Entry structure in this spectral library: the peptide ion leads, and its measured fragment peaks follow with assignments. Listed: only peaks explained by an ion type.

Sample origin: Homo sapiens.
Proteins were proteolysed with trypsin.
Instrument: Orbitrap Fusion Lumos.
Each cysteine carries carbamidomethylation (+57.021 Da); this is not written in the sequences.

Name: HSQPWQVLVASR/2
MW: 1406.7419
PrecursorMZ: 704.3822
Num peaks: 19
110.072 415 imm H
171.114 84 internal VA
175.120 95 y1
207.088 47 b2-H2O
225.100 333 b2
333.191 53 y3
335.146 130 b3-H2O
353.158 164 b3
528.306 77 y9²⁺
545.346 79 y5
583.334 97 y10-H2O²⁺
644.416 71 y6
695.377 362 parent-H2O²⁺
772.477 71 y7
958.547 85 y8
1055.605 999 y9
1166.636 71 y10-NH3
1183.664 285 y10
1270.696 328 y11
Reliability: 0.90

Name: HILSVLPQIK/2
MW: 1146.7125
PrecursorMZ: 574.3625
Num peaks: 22
101.071 118 imm Q
110.072 523 imm H
129.102 343 y1-H2O
130.086 121 y1-NH3
147.113 245 y1
173.128 91 internal LS-CO
201.123 116 internal LS
223.156 999 a2
226.119 238 internal PQ
251.150 640 b2
260.197 156 y2
339.202 130 internal LPQ
346.224 187 b3-H2O
364.234 67 b3
485.308 625 y4
550.333 71 b5
598.394 87 y5
663.420 214 b6
784.494 172 y7
888.536 76 b8
897.577 533 y8
1010.659 88 y9
Reliability: 0.99

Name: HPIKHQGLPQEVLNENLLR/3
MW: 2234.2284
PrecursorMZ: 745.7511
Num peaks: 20
102.056 159 imm E
110.072 999 imm H
175.120 211 y1
226.120 304 internal PQ
235.120 295 b2
355.163 253 internal PQE
456.264 235 b8²⁺
515.334 151 y4
654.356 145 y11-NH3²⁺
662.868 334 y11²⁺
758.421 468 y6
871.506 640 y7
880.480 144 y15²⁺
893.514 244 b8-H2O
911.522 310 b8
970.575 380 y8
1049.602 175 y18²⁺
1099.617 409 y9
1227.678 176 y10
1324.728 662 y11
Reliability: 0.99